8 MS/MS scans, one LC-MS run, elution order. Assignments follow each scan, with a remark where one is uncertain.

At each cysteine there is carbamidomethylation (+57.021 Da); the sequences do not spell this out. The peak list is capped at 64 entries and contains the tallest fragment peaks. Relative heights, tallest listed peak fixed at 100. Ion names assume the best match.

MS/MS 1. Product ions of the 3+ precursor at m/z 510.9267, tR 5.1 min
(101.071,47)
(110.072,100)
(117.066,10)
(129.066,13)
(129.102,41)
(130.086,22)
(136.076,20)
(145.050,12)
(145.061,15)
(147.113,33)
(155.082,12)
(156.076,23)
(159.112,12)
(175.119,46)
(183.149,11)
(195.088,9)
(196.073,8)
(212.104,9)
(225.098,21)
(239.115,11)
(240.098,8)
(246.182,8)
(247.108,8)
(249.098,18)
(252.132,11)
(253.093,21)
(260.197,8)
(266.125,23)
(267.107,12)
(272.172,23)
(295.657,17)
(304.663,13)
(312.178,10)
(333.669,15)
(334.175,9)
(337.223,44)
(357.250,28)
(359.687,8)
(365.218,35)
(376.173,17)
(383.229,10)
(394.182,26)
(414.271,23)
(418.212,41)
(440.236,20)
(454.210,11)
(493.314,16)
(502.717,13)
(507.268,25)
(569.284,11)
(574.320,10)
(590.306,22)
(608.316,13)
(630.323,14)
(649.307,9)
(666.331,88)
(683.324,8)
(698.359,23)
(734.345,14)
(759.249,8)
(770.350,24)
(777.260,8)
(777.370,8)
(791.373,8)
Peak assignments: 175.119 y1 +R, 312.178 y2 +H, 440.236 y3 +Q, 569.284 y4 +E, 666.331 y5 +P, 333.669 y5^2+, 266.125 b2 +HQ, 394.182 b3 +Q, 507.268 b4 +L, 608.316 b5 +T, 304.663 b5^2+, 649.307 y5-NH3, 777.370 y6-NH3, 249.098 b2-NH3, 376.173 b3-H2O, 590.306 b5-H2O, 295.657 b5-H2O^2+, 359.687 b6-H2O^2+, 101.071 imm Q, 110.072 imm H
Sequence: HQQLTQQPEQHR picked at isotope +1 99%
Bond coverage: 9 of 11
Source protein: dual-specificity kinase (CHLRE_02g146500v5, A0A2K3E3Q1)
Order not shown by the fragments: H1-Q2

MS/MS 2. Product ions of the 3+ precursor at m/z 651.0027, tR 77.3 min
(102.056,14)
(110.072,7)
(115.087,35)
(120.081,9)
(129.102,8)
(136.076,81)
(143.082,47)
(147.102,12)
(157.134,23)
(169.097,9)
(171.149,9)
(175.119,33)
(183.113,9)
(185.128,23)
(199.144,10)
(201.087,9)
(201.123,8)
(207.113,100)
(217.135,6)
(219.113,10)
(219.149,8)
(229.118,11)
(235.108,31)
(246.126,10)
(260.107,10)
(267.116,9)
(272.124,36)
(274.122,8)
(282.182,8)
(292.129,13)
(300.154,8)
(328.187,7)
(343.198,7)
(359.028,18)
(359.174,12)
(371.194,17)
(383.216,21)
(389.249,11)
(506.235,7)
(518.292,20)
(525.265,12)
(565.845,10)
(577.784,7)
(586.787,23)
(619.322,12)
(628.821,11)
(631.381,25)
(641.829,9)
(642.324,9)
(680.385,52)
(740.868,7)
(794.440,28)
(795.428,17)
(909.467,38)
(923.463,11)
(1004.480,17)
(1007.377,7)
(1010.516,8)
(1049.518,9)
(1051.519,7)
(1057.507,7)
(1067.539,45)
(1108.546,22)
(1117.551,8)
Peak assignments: 175.119 y1 +R, 383.216 y3 +AH, 680.385 y6 +PTV, 923.463 y8 +QD, 1051.519 y9 +Q, 1108.546 y10 +G, 740.868 y13^2+ +VCL, 143.082 b2 +AA, 272.124 b3 +E, 371.194 b4 +V, 115.087 a2, 343.198 a4, 300.154 internal AEV, 328.187 internal EVV, 359.174 internal VVC, 102.056 imm E, 110.072 imm H
Sequence: AAEVVVCLGQQDPTVAHR picked at isotope +1 99%
Bond coverage: 10 of 17
Source protein: Calpain catalytic domain-containing protein (CHLRE_10g448850v5, A0A2K3DB06)
Order not shown by the fragments: V6-L8, Q11-D12, P13-V15, A16-H17

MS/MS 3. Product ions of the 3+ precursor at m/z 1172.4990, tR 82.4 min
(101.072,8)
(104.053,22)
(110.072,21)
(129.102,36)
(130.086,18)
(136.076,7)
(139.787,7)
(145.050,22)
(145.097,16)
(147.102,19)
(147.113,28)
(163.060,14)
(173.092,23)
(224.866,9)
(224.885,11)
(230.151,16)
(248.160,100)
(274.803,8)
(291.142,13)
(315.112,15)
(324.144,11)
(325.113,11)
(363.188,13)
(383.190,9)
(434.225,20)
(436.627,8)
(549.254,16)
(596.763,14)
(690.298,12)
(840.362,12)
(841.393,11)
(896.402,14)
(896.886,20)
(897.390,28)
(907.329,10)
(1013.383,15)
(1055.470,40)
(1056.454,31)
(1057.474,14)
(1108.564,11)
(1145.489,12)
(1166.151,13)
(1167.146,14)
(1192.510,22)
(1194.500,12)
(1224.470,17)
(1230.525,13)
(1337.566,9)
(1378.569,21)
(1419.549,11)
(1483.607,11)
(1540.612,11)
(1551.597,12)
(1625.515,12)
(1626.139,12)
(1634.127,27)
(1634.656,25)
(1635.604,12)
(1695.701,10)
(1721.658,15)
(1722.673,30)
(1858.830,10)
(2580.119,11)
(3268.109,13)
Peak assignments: 147.113 y1 +K, 248.160 y2 +T, 363.188 y3 +D, 434.225 y4 +A, 549.254 y5 +D, 840.362 y7 +YQ, 1055.470 y9 +SQ, 1192.510 y10 +H, 596.763 y10^2+, 896.402 y15^2+, 1145.489 y21^2+, 173.092 b2 +TA, 1013.383 b8, 1224.470 b10 +PN, 1378.569 b12 +PG, 1722.673 b16, 1337.566 b24^2+, 1540.612 b27^2+ +YQD, 129.102 y1-H2O, 130.086 y1-NH3, 230.151 y2-H2O, 145.097 a2, 1166.151 precursor-NH3^3+, 315.112 internal PGC, 324.144 internal WH, 101.072 imm Q, 104.053 imm M, 110.072 imm H, 136.076 imm Y
Sequence: TAMCDYDRPNPGATGN[Deamidated]PGCVWHSQYQDADTK picked at isotope +2 85%
Bond coverage: 13 of 30
Source protein: Calcium-transporting ATPase (CHLRE_12g505350v5, A0A2K3D2Z5)
Order not shown by the fragments: T1-A2, M3-R8, P9-N10, P11-G12, A13-N16, P17-W21, S23-Q24, Y25-Q26

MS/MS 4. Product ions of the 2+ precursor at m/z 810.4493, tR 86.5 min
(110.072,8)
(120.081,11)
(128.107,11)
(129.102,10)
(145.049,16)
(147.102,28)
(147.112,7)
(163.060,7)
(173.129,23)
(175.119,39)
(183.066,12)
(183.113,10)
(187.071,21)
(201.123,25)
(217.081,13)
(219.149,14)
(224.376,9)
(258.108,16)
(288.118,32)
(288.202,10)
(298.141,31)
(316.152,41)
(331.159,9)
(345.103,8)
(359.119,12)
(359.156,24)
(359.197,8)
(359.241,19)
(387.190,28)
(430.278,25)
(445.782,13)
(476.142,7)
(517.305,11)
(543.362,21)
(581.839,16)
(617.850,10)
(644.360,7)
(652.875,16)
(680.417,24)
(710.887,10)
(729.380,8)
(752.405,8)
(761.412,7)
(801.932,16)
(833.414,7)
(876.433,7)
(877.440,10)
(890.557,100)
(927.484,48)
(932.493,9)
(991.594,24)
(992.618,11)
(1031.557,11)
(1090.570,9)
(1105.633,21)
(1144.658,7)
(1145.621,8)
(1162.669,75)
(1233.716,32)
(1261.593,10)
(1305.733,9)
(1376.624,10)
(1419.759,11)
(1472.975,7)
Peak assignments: 175.119 y1 +R, 288.202 y2 +L, 359.241 y3 +A, 430.278 y4 +A, 543.362 y5 +L, 680.417 y6 +H, 890.557 y8 +PL, 445.782 y8^2+, 991.594 y9 +T, 1105.633 y10 +N, 1162.669 y11 +G, 581.839 y11^2+, 1233.716 y12 +A, 652.875 y13^2+ +A, 1419.759 y14 +D, 201.123 b2 +VT, 316.152 b3 +D, 387.190 b4 +A, 1144.658 y11-H2O, 644.360 y13-NH3^2+, 752.405 y15-NH3^2+, 183.113 b2-H2O, 298.141 b3-H2O, 173.129 a2, 801.932 precursor-NH3^2+, 187.071 internal DA, 217.081 internal TD, 258.108 internal DAA, 288.118 internal TDA, 359.156 internal TDAA, 110.072 imm H
Sequence: VTDAAGNTPLHLAALR 99%
Bond coverage: 13 of 15
Source protein: Flagellar associated protein (CHLRE_14g614850v5, A0A2K3CXH6)
Order not shown by the fragments: V1-T2, P9-L10

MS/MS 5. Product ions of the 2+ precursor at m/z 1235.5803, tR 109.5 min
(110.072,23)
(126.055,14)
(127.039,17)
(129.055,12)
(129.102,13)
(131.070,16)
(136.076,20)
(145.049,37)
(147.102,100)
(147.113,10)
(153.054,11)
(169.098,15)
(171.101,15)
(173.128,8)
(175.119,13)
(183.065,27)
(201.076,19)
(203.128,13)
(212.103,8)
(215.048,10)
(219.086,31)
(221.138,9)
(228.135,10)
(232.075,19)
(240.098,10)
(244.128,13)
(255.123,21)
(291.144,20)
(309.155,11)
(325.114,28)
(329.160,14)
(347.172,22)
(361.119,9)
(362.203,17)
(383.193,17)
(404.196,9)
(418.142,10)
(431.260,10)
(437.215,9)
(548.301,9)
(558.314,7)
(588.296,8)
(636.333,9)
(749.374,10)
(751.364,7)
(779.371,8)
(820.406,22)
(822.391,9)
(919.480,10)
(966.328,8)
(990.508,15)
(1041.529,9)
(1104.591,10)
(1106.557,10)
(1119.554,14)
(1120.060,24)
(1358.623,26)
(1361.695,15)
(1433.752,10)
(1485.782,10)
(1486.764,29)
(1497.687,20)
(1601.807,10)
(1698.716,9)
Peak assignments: 147.113 y1 +K, 362.203 y3 +TN, 548.301 y5 +SV, 749.374 y7 +NS, 820.406 y8 +A, 919.480 y9 +V, 990.508 y10 +A, 1485.782 y15, 232.075 b2 +AC, 361.119 b3 +E, 129.102 y1-H2O, 244.128 y2-NH3, 136.076 imm Y
Sequence: ACEQTDYNPGEVIAVANSSVTNK picked at isotope +3 90%
Bond coverage: 10 of 22
Source protein: cGMP-dependent protein kinase (CPKG1, Q695H0)
Order not shown by the fragments: A1-C2, Q4-N8, P9-I13, N17-S18, S19-V20, T21-N22

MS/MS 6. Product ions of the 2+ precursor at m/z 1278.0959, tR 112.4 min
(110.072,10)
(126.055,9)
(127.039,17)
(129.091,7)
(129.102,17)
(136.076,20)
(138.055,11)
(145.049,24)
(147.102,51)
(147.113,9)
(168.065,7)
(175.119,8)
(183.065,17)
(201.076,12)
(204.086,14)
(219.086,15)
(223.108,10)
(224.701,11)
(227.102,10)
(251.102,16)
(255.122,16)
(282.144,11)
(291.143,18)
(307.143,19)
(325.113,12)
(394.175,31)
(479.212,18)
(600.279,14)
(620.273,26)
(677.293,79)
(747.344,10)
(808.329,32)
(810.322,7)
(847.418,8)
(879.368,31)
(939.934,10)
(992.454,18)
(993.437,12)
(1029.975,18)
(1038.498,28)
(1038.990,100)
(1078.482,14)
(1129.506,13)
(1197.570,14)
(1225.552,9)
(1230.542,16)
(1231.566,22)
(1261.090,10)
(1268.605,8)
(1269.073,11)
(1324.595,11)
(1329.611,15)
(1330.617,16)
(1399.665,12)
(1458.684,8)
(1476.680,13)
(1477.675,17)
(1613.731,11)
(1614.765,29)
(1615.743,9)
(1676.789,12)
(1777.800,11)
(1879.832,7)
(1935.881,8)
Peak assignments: 147.113 y1 +K, 307.143 y2 +C, 394.175 y3 +S, 620.273 y5 +PE, 677.293 y6 +G, 808.329 y7 +M, 879.368 y8 +A, 992.454 y9 +L, 1129.506 y10 +H, 1230.542 y11 +T, 1329.611 y12 +V, 1476.680 y13 +F, 1613.731 y14 +H, 1038.498 y18^2+, 251.102 b2 +YS, 479.212 b4 +ID, 1078.482 b9, 1225.552 b10 +F, 1324.595 b11 +V, 129.102 y1-H2O, 1458.684 y13-H2O, 1029.975 y18-NH3^2+, 223.108 a2, 1268.605 precursor-H2O^2+, 1269.073 precursor-NH3^2+, 227.102 internal PE, 600.279 internal PTTYH, 747.344 internal PTTYHF, 110.072 imm H, 136.076 imm Y, 1038.990 y18^2+ 13C, 1330.617 y12 13C, 1477.675 y13 13C
Sequence: YSIDPTTYHFVTHLAMGPESCK picked at isotope +1 99%
Bond coverage: 15 of 21
Order not shown by the fragments: Y1-S2, I3-D4, P5-Y8, P18-E19

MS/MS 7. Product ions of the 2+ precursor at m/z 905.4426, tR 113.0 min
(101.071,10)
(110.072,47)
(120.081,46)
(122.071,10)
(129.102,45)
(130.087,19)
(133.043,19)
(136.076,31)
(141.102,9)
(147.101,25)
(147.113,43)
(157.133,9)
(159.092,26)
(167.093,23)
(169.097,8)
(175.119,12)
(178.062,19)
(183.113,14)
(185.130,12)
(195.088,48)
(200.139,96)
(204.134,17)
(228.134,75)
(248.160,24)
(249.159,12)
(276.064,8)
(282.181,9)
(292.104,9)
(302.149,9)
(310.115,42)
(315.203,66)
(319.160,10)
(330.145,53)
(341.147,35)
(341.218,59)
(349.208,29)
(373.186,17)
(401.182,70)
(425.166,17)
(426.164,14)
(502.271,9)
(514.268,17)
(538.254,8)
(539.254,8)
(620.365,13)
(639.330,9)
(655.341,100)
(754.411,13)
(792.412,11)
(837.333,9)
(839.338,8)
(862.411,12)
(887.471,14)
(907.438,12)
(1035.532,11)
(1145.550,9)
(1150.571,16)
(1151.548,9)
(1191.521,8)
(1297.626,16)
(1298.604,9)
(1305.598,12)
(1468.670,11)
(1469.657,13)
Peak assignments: 147.113 y1 +K, 315.203 y3 +PA, 655.341 y7, 754.411 y8 +V, 228.134 b2 +NL, 341.218 b3 +L, 129.102 y1-H2O, 130.087 y1-NH3, 200.139 a2, 341.147 internal PGAD, 101.071 imm Q, 120.081 imm F, 133.043 imm C(cam), 136.076 imm Y
Sequence: NLLYCDFQVPGADPAK picked at isotope +2 75% or NLLYCDFQ[Deamidated]VPGADPAK picked at isotope +1 10%
A deamidated peptide is hard to tell from a heavier isotope of the unmodified one.
Source protein: Dynein axonemal heavy chain 7 (CHLRE_05g244250v5, A0A2K3DSC5)

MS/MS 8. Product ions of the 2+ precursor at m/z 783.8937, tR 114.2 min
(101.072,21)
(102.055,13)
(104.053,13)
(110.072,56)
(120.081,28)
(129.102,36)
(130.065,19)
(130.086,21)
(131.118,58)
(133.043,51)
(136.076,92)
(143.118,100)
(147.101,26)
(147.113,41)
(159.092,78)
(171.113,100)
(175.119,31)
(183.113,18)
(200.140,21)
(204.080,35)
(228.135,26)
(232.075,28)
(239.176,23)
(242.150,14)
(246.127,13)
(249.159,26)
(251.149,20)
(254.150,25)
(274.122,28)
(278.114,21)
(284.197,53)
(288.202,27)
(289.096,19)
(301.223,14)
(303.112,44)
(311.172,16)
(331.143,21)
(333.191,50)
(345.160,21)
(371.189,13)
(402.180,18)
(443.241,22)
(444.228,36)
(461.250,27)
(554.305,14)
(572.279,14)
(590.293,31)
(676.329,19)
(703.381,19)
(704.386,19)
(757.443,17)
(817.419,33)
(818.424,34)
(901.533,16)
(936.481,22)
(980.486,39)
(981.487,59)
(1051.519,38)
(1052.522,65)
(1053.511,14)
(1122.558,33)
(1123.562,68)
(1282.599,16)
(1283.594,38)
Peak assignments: 147.113 y1 +K, 333.191 y2 +W, 461.250 y3 +Q, 590.293 y4 +E, 703.381 y5 +L, 817.419 y6 +N, 980.486 y7 +Y, 1051.519 y8 +A, 1122.558 y9 +A, 1282.599 y10 +C, 171.113 b2 +GL, 284.197 b3 +L, 444.228 b4 +C, 129.102 y1-H2O, 130.086 y1-NH3, 443.241 y3-H2O, 572.279 y4-H2O, 143.118 a2, 303.112 internal CAA, 345.160 internal LCA, 101.072 imm Q, 102.055 imm E, 133.043 imm C(cam), 136.076 imm Y, 159.092 imm W, 704.386 y5 13C, 818.424 y6 13C, 981.487 y7 13C, 1052.522 y8 13C, 1123.562 y9 13C, 1283.594 y10 13C
Sequence: GLLCAAYNLEQWK picked at isotope +1 99%
Bond coverage: 11 of 12
Order not shown by the fragments: G1-L2

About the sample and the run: Biological source: Chlamydomonas reinhardtii. The study asks how different transition zone proteins control the protein composition of cilia in Chlamydomonas reinhardtii. Cilia were isolated from wild type and three transition zone mutants (tctn1, cep290, nphp4) and profiled by label-free proteomics. Digestion was done with trypsin. For these measurements the instrument was Q Exactive HF and fragmentation was done by HCD.